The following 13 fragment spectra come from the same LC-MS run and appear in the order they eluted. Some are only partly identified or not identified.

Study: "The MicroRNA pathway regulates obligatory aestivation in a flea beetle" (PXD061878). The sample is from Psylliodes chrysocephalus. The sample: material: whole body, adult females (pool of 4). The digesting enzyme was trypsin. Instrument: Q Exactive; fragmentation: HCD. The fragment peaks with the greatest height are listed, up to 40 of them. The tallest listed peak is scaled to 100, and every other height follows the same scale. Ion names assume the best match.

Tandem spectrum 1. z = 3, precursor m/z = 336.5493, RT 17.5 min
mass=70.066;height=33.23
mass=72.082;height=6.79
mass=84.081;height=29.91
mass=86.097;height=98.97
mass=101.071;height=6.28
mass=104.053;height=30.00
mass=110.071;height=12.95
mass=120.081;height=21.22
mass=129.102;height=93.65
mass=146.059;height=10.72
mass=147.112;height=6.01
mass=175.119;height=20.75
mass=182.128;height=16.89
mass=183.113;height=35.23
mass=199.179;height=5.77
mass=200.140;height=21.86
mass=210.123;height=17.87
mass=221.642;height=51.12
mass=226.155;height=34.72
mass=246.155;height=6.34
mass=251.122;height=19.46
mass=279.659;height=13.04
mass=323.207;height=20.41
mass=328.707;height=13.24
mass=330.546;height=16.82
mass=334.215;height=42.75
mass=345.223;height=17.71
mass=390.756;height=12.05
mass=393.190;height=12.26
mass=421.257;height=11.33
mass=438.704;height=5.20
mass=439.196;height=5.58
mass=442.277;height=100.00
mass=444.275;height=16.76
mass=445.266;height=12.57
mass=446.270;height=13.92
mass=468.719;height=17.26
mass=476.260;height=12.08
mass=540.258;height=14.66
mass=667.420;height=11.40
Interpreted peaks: 175.12: y(1) +R; 246.16: y(2) +A; 345.22: y(3) +V; 442.28: y(4) +P; 221.64: y(4) 2+; 667.42: y(6) +PK; 334.22: y(6) 2+; 390.76: y(7) 2+ +I; 210.12: b(2)-H2O; 323.21: b(3)-H2O; 101.07: a(1); 200.14: a(2); 330.55: precursor-H2O 3+; 226.16: int PK; 70.07: imm. P; 72.08: imm. V; 84.08: imm. K-NH3; 86.10: imm. L/I
Ranking:
1. QVIPKPVAR: 0.99
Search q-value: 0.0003
From protein: Uncharacterized protein (PSYICH_LOCUS14928, A0A9P0GMS7)
Protein positions: 695-703
Order not fixed by the main ion series: Q1-V2, P4-K5

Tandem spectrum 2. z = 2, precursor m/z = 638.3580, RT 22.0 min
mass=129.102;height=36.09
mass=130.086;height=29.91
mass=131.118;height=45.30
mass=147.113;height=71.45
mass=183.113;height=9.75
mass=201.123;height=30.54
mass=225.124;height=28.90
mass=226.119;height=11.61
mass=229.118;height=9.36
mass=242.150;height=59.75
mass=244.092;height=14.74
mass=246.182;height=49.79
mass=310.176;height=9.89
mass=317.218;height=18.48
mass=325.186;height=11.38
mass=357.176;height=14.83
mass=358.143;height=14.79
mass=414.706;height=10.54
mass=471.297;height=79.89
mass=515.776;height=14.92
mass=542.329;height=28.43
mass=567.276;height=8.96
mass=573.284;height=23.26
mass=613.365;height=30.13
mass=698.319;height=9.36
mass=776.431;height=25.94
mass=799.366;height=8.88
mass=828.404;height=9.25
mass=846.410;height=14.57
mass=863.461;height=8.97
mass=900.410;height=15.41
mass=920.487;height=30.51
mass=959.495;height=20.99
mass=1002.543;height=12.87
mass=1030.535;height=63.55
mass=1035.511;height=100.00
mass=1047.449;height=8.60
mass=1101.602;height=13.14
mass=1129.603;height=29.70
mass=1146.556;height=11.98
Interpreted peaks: 147.11: y(1) +K; 246.18: y(2) +V; 317.22: y(3) +A; 846.41: b(7); 959.50: b(8) +L; 1030.54: b(9) +A; 515.78: b(9) 2+; 1129.60: b(10) +V; 129.10: y(1)-H2O; 130.09: y(1)-NH3; 828.40: b(7)-H2O; 414.71: b(7)-H2O 2+; 1002.54: a(9); 1101.60: a(10)
Ranking:
1. IREQMTSLAVK: 0.90
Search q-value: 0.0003
From protein: Pyruvate carboxylase (PSYICH_LOCUS11609, A0A9P0CYZ9)
Protein positions: 281-291
Order not fixed by the main ion series: I1-S7
Probably mixed in: EVM[Oxidation]TTMEQYK, charge 2, m/z 638.29; its peaks: 229.12: b(2); 310.18: y(2); 567.28: y(4); 698.32: y(5); 799.37: y(6); 900.41: y(7); 1047.45: y(8)

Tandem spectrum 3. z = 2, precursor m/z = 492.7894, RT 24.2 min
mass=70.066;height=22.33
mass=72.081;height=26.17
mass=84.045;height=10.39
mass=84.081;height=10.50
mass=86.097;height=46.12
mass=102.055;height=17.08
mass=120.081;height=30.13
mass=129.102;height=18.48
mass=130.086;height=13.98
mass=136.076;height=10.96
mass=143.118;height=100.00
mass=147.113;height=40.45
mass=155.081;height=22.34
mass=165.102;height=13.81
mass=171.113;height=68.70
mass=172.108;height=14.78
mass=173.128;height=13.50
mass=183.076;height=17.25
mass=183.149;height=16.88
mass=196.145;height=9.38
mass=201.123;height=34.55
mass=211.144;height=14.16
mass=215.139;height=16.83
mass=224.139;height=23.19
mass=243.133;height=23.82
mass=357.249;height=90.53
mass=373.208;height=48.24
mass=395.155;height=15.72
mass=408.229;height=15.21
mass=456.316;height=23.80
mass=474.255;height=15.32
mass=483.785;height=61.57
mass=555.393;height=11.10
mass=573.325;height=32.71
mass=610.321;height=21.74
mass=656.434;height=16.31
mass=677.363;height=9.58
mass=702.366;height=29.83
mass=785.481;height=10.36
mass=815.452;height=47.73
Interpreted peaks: 147.11: y(1) +K; 357.25: y(3) +PI; 456.32: y(4) +V; 555.39: y(5) +V; 656.43: y(6) +T; 785.48: y(7) +E; 129.10: y(1)-H2O; 130.09: y(1)-NH3; 183.08: b(2)-NH3; 610.32: b(6)-H2O; 172.11: a(2); 483.79: precursor-H2O 2+; 70.07: imm. P; 72.08: imm. V; 84.05: imm. E-H2O; 84.08: imm. K-NH3; 86.10: imm. L/I; 102.06: imm. E
Ranking:
1. QAETVVPIK: 0.99
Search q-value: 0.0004
From protein: PDZ and LIM domain protein Zasp (PSYICH_LOCUS8488, A0A9P0CZ39)
Protein positions: 881-889
Order not fixed by the main ion series: Q1-A2, P7-I8

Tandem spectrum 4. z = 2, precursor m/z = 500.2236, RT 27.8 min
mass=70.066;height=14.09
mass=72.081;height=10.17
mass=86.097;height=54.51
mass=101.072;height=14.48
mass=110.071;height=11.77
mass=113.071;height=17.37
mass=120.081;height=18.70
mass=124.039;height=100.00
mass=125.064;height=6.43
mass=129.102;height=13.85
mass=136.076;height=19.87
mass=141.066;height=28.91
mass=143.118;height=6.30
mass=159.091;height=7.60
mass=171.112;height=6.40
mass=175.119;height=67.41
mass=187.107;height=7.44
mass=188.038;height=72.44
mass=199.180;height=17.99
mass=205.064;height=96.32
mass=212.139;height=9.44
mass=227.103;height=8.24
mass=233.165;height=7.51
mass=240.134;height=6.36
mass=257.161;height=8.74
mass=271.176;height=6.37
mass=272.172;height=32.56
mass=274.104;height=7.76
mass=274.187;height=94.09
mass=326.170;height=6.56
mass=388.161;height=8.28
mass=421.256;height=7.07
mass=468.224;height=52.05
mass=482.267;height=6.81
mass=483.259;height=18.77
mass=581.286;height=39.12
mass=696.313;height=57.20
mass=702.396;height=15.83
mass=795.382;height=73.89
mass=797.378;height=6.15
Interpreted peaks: 175.12: y(1) +R; 274.19: y(2) +V; 421.26: y(3) +F; 581.29: y(4) +C[Carbamidomethyl]; 696.31: y(5) +D; 795.38: y(6) +V; 205.06: b(2) +GM[Oxidation]; 257.16: y(2)-NH3; 141.07: b(2)-CH4SO; 240.13: b(3)-CH4SO; 468.22: precursor-CH4SO 2+; 72.08: imm. V; 120.08: imm. F
Ranking:
1. GM[Oxidation]VDC[Carbamidomethyl]FVR: 0.99
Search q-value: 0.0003
From protein: ADP/ATP translocase (PSYICH_LOCUS1589, A0A9P0G7R3)
Protein positions: 54-61
Order not fixed by the main ion series: G1-M2

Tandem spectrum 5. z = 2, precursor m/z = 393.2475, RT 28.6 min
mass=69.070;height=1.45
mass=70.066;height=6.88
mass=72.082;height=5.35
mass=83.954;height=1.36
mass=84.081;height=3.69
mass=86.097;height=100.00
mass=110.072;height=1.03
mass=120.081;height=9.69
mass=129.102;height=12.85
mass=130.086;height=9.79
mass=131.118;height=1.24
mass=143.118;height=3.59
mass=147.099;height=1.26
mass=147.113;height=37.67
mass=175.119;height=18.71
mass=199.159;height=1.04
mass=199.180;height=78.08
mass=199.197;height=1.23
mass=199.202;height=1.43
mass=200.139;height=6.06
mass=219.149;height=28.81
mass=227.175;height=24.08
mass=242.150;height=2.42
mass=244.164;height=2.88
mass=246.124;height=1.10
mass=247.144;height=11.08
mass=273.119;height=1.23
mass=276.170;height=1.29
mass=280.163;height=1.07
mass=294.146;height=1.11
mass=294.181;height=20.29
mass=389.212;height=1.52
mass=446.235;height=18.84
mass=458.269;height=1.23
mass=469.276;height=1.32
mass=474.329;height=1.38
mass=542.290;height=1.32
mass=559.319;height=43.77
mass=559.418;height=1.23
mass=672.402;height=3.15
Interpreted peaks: 175.12: y(1) +R; 389.21: y(3) +VD; 446.24: y(4) +G; 559.32: y(5) +L; 280.16: y(5) 2+; 672.40: y(6) +I; 227.18: b(2) +II; 273.12: y(2)-NH3; 542.29: y(5)-NH3; 199.18: a(2); 72.08: imm. V; 86.10: imm. L/I
Ranking:
1. IILGVDR: 0.98
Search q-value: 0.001
From protein: Uncharacterized protein (PSYICH_LOCUS5004, A0A9P0CNE0)
Protein positions: 358-364
Order not fixed by the main ion series: V5-D6

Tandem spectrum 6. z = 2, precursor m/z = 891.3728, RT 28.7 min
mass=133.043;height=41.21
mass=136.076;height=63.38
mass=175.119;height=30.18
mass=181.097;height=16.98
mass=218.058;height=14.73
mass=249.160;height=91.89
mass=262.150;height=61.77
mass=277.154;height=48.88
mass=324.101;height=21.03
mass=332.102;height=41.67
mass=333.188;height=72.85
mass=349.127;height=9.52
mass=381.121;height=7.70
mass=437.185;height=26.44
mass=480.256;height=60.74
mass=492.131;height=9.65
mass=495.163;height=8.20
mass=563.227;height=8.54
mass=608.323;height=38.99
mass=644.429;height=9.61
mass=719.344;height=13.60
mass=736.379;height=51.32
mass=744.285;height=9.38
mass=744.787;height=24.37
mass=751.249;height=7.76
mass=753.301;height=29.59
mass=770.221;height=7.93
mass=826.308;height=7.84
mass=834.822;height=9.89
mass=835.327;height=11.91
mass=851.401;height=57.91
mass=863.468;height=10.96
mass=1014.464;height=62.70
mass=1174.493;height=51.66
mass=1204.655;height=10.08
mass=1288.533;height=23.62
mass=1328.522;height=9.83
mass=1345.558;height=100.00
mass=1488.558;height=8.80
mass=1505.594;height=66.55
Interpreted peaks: 175.12: y(1) +R; 262.15: y(2) +S; 333.19: y(3) +A; 480.26: y(4) +F; 736.38: y(6) +QQ; 851.40: y(7) +D; 1014.46: y(8) +Y; 1174.49: y(9) +C[Carbamidomethyl]; 1288.53: y(10) +N; 1345.56: y(11) +G; 1505.59: y(12) +C[Carbamidomethyl]; 753.30: y(12) 2+; 834.82: y(13) 2+ +Y; 277.15: b(2) +IY; 437.19: b(3) +C[Carbamidomethyl]; 719.34: y(6)-NH3; 1328.52: y(11)-NH3; 1488.56: y(12)-NH3; 744.79: y(12)-NH3 2+; 751.25: b(6)-NH3; 249.16: a(2); 218.06: int C[Carbamidomethyl]G; 324.10: int YC[Carbamidomethyl]; 332.10: int C[Carbamidomethyl]GN; 381.12: int YC[Carbamidomethyl]G; 492.13: int C[Carbamidomethyl]GNC[Carbamidomethyl]; 495.16: int YC[Carbamidomethyl]GN; 133.04: imm. C(cam); 136.08: imm. Y; 835.33: y(13) 2+ 13C
Ranking:
1. IYC[Carbamidomethyl]GNC[Carbamidomethyl]YDQQFASR: 0.99
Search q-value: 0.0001
From protein: Four and a half LIM domains protein 2 (PSYICH_LOCUS9701, A0A9P0GF47)
Protein positions: 229-242
Order not fixed by the main ion series: none

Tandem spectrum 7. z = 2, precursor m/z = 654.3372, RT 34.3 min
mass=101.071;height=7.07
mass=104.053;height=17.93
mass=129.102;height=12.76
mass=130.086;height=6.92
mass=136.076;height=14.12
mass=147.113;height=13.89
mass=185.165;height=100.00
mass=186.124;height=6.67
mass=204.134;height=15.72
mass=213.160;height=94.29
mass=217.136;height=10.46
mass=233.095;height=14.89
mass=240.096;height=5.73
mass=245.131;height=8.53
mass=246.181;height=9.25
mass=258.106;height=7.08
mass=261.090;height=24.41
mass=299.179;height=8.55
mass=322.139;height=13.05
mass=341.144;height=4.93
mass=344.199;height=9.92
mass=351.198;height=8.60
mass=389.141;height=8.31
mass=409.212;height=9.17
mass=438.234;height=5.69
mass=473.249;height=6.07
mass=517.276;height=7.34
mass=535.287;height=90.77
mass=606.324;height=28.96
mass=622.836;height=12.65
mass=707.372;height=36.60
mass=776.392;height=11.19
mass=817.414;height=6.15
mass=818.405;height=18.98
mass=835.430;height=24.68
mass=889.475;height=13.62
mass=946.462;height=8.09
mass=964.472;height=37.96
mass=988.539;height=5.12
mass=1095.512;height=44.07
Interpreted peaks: 147.11: y(1) +K; 204.13: y(2) +G; 438.23: y(4) +SF; 535.29: y(5) +P; 606.32: y(6) +A; 707.37: y(7) +T; 835.43: y(8) +Q; 964.47: y(9) +E; 1095.51: y(10) +M; 213.16: b(2) +VL; 344.20: b(3) +M; 129.10: y(1)-H2O; 130.09: y(1)-NH3; 186.12: y(2)-H2O; 517.28: y(5)-H2O; 817.41: y(8)-H2O; 818.41: y(8)-NH3; 409.21: y(8)-H2O 2+; 946.46: y(9)-H2O; 185.17: a(2); 217.14: int LM-CO; 233.10: int ME-CO; 240.10: int EQ-H2O; 245.13: int LM; 258.11: int EQ; 261.09: int ME; 101.07: imm. Q; 104.05: imm. M
Ranking:
1. VLMEQTAPSFGK: 0.99
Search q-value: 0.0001
From protein: Obscurin (PSYICH_LOCUS8494, A0A9P0GFX6)
Protein positions: 2432-2443
Order not fixed by the main ion series: V1-L2, S9-F10

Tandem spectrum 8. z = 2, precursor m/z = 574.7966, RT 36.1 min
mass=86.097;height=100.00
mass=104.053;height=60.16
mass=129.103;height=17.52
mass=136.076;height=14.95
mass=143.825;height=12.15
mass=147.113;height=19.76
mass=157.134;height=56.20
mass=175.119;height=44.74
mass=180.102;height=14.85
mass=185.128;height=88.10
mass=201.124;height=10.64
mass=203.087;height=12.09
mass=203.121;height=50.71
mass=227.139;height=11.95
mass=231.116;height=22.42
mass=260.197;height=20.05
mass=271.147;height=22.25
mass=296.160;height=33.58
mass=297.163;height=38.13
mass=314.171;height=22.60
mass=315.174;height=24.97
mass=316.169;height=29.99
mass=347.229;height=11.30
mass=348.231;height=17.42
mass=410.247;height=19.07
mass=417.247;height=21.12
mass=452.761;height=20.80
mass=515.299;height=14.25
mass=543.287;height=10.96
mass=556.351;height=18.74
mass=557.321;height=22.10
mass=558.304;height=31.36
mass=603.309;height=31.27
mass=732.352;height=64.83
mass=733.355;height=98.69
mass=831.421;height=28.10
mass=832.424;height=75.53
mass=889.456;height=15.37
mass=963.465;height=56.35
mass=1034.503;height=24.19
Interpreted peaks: 147.11: y(1) +K; 260.20: y(2) +L; 889.46: y(7); 129.10: y(1)-H2O; 86.10: imm. L/I; 104.05: imm. M
Ranking:
1. KMEIEEELK: 0.70
Probably mixed in: LAMVEADLER, charge 2, m/z 573.80; its peaks: 175.12: y(1); 185.13: b(2); 316.17: b(3); 417.25: y(3); 603.31: y(5); 732.35: y(6); 831.42: y(7)

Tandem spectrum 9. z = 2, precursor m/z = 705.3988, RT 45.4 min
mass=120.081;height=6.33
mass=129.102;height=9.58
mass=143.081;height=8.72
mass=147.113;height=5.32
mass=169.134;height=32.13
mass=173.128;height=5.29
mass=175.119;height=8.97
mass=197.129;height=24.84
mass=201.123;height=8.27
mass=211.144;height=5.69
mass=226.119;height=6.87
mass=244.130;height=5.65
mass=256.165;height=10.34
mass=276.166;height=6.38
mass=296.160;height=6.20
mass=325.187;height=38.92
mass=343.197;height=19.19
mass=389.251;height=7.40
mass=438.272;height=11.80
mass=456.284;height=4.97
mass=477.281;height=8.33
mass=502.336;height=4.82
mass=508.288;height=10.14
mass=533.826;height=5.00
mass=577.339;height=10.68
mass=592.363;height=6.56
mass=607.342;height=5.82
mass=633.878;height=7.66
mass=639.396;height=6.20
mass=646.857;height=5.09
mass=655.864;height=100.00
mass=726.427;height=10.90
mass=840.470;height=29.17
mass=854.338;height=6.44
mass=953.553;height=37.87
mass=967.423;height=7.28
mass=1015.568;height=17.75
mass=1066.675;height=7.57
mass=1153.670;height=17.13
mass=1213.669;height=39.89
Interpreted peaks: 147.11: y(1) +K; 1015.57: y(9); 508.29: y(9) 2+; 1213.67: y(11) +PT; 607.34: y(11) 2+; 655.86: y(12) 2+ +P; 197.13: b(2) +VP; 129.10: y(1)-H2O; 646.86: y(12)-H2O 2+; 169.13: a(2); 173.13: int VT-CO; 201.12: int VT; 211.14: int PI; 296.16: int PPT
Ranking:
1. VPPTPIELESVTK: 0.90
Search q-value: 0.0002
From protein: Dolichyl-diphosphooligosaccharide--protein glycosyltransferase subunit 2 (PSYICH_LOCUS5376, A0A9P0CQR2)
Protein positions: 301-313
Order not fixed by the main ion series: P3-T4, P5-T12
Probably mixed in: AALSILNSHLLTR, charge 2, m/z 704.92; its peaks: 143.08: b(2); 175.12: y(1); 256.17: b(3); 276.17: y(2); 343.20: b(4); 389.25: y(3); 456.28: b(5); 502.34: y(4); 639.40: y(5); 726.43: y(6); 840.47: y(7); 953.55: y(8); 1153.67: y(10)

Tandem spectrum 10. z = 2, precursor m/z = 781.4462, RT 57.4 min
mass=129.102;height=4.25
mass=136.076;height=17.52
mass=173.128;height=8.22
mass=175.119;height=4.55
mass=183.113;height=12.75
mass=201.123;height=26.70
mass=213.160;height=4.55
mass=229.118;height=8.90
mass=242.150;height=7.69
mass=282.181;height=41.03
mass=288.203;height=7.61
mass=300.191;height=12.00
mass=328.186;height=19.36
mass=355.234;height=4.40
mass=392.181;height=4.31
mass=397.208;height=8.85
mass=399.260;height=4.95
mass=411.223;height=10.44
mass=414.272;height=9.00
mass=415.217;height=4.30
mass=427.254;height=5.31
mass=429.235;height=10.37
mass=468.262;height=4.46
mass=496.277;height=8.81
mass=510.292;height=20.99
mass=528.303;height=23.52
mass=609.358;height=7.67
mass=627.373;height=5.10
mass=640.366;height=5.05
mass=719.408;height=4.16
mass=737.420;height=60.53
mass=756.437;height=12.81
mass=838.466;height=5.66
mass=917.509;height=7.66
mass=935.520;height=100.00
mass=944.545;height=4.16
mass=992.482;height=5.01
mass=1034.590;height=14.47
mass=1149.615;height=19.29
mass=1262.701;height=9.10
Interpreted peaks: 414.27: y(4); 640.37: y(6) +PE; 737.42: y(7) +P; 838.47: y(8) +T; 935.52: y(9) +P; 468.26: y(9) 2+; 1034.59: y(10) +V; 1149.62: y(11) +D; 1262.70: y(12) +L; 201.12: b(2) +VT; 300.19: b(3) +V; 528.30: b(5) +LD; 627.37: b(6) +V; 129.10: y(1)-H2O; 719.41: y(7)-H2O; 411.22: y(8)-NH3 2+; 917.51: y(9)-H2O; 183.11: b(2)-H2O; 282.18: b(3)-H2O; 510.29: b(5)-H2O; 609.36: b(6)-H2O; 173.13: a(2); 213.16: int VL; 229.12: int LD; 328.19: int VLD; 397.21: int EGPL; 427.25: int VLDV; 429.24: int TVLD
Ranking:
1. VTVLDVPTPPEGPLK: 0.99
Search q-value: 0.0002
From protein: non-specific serine/threonine protein kinase (PSYICH_LOCUS4557, A0A9P0CR31)
Protein positions: 5321-5335
Order not fixed by the main ion series: V1-T2, P10-E11, G12-K15

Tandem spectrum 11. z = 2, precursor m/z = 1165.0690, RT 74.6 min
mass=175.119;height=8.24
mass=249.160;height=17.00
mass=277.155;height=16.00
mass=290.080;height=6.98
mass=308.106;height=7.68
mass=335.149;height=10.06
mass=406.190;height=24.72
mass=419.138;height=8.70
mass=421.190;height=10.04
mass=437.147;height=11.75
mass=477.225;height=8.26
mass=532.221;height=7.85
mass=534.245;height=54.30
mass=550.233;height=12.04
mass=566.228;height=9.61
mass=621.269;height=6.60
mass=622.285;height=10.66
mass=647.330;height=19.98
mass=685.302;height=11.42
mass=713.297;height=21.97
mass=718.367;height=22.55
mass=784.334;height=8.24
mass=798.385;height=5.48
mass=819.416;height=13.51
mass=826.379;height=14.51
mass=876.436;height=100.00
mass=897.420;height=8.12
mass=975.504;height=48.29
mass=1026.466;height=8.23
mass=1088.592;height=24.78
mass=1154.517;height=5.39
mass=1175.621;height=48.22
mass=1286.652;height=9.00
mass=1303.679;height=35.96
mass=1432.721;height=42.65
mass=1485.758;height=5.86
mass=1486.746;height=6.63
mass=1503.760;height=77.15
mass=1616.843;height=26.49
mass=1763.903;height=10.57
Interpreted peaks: 175.12: y(1) +R; 335.15: y(2) +C[Carbamidomethyl]; 477.23: y(4) +AA; 534.25: y(5) +G; 647.33: y(6) +I; 718.37: y(7) +A; 819.42: y(8) +T; 876.44: y(9) +G; 975.50: y(10) +V; 1088.59: y(11) +L; 1175.62: y(12) +S; 1303.68: y(13) +Q; 1432.72: y(14) +E; 1503.76: y(15) +A; 1616.84: y(16) +I; 1763.90: y(17) +F; 277.16: b(2) +YI; 566.23: b(4) +EC[Carbamidomethyl]; 713.30: b(5) +F; 826.38: b(6) +I; 897.42: b(7) +A; 1026.47: b(8) +E; 1154.52: b(9) +Q; 1286.65: y(13)-NH3; 1485.76: y(15)-H2O; 249.16: a(2); 685.30: a(5); 798.39: a(6); 290.08: int EC[Carbamidomethyl]; 308.11: int C[Carbamidomethyl]F; 419.14: int EC[Carbamidomethyl]F-H2O; 421.19: int C[Carbamidomethyl]FI; 437.15: int EC[Carbamidomethyl]F; 550.23: int IEC[Carbamidomethyl]F
Ranking:
1. YIEC[Carbamidomethyl]FIAEQSLVGTAIGAAC[Carbamidomethyl]R: 0.99
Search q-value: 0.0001
From protein: transketolase (PSYICH_LOCUS4261, A0A9P0CRY4)
Protein positions: 364-384
Order not fixed by the main ion series: Y1-I2, E3-C4

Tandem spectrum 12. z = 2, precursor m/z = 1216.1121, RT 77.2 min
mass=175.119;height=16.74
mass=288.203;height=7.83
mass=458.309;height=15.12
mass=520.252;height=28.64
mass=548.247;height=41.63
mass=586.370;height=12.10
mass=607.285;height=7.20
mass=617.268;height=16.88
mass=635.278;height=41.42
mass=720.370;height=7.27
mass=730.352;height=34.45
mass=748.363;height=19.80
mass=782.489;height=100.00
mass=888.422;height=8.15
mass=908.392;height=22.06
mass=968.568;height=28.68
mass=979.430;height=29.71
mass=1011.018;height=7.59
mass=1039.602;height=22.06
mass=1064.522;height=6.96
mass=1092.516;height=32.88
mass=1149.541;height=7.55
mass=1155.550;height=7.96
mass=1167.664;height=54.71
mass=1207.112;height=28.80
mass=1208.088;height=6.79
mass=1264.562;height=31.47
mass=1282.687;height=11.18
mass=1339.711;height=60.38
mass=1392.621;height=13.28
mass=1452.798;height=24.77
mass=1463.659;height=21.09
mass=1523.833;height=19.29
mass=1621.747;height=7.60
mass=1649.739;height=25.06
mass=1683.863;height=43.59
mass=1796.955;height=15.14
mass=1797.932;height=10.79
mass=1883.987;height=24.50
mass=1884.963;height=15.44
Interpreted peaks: 175.12: y(1) +R; 288.20: y(2) +I; 458.31: y(4) +GL; 586.37: y(5) +Q; 782.49: y(7) +PV; 968.57: y(8) +W; 1039.60: y(9) +A; 1167.66: y(11) +GA; 1282.69: y(12) +D; 1339.71: y(13) +G; 1452.80: y(14) +L; 1523.83: y(15) +A; 1683.86: y(16) +C[Carbamidomethyl]; 1796.96: y(17) +I; 1883.99: y(18) +S; 1011.02: y(19) 2+ +H; 548.25: b(5); 635.28: b(6) +S; 748.36: b(7) +I; 908.39: b(8) +C[Carbamidomethyl]; 979.43: b(9) +A; 1092.52: b(10) +L; 1149.54: b(11) +G; 1264.56: b(12) +D; 1392.62: b(14) +GA; 1463.66: b(15) +A; 1649.74: b(16) +W; 617.27: b(6)-H2O; 730.35: b(7)-H2O; 520.25: a(5); 607.29: a(6); 720.37: a(7); 1064.52: a(10); 1621.75: a(16); 1207.11: precursor-H2O 2+
Ranking:
1. [Gln->pyro-Glu]-QIEGHSIC[Carbamidomethyl]ALGDGAAWPVQGLIR: 0.99
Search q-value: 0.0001
From protein: NADH dehydrogenase [ubiquinone] flavoprotein 1, mitochondrial (PSYICH_LOCUS5949, A0A9P0GCY7)
Protein positions: 433-455
Order not fixed by the main ion series: Q1-G4, G13-A14, P17-V18, G20-L21

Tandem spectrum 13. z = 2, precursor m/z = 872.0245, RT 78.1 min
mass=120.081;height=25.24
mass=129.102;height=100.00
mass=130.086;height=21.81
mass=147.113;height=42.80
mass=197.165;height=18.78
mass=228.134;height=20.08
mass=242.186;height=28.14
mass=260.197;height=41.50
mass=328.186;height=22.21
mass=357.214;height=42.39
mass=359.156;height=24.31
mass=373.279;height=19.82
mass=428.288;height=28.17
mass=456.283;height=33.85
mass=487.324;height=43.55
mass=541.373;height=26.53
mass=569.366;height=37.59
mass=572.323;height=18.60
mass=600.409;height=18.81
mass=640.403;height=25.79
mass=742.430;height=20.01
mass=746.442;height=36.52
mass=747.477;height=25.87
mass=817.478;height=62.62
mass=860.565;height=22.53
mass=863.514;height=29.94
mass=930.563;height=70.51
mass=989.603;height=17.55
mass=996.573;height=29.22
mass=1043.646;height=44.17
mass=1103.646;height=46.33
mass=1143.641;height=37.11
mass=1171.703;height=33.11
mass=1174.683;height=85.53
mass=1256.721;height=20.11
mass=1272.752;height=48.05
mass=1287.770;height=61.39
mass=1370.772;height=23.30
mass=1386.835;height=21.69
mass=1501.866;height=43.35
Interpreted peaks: 147.11: y(1) +K; 260.20: y(2) +L; 373.28: y(3) +L; 487.32: y(4) +N; 600.41: y(5) +I; 747.48: y(6) +F; 860.57: y(7) +L; 989.60: y(8) +E; 1103.65: y(9) +N; 1174.68: y(10) +A; 1287.77: y(11) +L; 1386.84: y(12) +V; 1501.87: y(13) +D; 242.19: b(2) +KL; 357.21: b(3) +D; 456.28: b(4) +V; 569.37: b(5) +L; 640.40: b(6) +A; 996.57: b(9) +NEL; 1143.64: b(10) +F; 572.32: b(10) 2+; 1256.72: b(11) +I; 1370.77: b(12) +N; 742.43: b(13) 2+ +L; 129.10: y(1)-H2O; 130.09: y(1)-NH3; 428.29: a(4); 541.37: a(5); 863.51: precursor-NH3 2+; 228.13: int IN; 328.19: int LDV; 120.08: imm. F
Ranking:
1. KLDVLANELFINLLK: 0.99
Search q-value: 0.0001
Order not fixed by the main ion series: K1-L2